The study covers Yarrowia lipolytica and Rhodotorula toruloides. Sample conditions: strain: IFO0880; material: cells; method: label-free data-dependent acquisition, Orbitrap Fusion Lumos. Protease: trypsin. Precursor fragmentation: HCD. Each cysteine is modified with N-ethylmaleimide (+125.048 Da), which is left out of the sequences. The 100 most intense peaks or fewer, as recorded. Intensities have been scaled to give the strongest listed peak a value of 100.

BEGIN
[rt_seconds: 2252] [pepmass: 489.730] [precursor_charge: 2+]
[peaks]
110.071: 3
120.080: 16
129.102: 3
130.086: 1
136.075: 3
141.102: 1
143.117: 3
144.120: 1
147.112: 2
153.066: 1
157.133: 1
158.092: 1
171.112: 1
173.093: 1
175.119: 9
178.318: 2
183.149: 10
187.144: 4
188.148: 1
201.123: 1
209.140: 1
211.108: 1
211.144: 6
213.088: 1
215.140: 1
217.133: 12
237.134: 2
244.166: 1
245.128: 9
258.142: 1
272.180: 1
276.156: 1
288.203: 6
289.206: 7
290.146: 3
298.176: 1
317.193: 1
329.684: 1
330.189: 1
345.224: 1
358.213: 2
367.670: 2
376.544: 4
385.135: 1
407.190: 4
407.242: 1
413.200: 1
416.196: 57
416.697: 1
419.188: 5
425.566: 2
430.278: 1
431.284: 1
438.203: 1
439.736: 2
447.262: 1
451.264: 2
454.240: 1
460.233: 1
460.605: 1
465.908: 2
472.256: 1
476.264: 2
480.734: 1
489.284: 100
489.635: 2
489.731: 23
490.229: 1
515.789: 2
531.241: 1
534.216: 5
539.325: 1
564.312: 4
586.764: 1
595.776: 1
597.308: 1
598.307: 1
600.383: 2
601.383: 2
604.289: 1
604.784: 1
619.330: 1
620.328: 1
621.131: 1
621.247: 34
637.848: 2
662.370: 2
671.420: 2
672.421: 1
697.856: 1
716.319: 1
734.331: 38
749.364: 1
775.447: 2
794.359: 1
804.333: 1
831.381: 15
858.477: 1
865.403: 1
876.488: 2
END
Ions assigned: 175.119 [y1 +R], 290.146 [y2 +D], 419.188 [y3 +E], 534.216 [y4 +D], 621.247 [y5 +S], 734.331 [y6 +L], 367.670 [y6(2+)], 831.381 [y7 +P], 416.196 [y7(2+)], 245.128 [b2 +FP], 358.213 [b3 +L], 804.333 [b7], 158.092 [y1-NH3], 716.319 [y6-H2O], 407.190 [y7-H2O(2+)], 217.133 [a2], 489.731 [precursor(2+)], 183.149 [int. PL-CO], 201.123 [int. LS], 211.144 [int. PL], 298.176 [int. PLS], 413.200 [int. PLSD], 120.080 [imm F], 416.697 [y7(2+)+i], 490.229 [precursor(2+)+i]
Sequence: FPLSDEDR, almost certain
Formula: C42H63N11O16; Calculated monoisotopic mass: 977.4454 Da; Share of listed intensity explained: 55%; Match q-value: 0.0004; Residues whose order the peaks leave open: none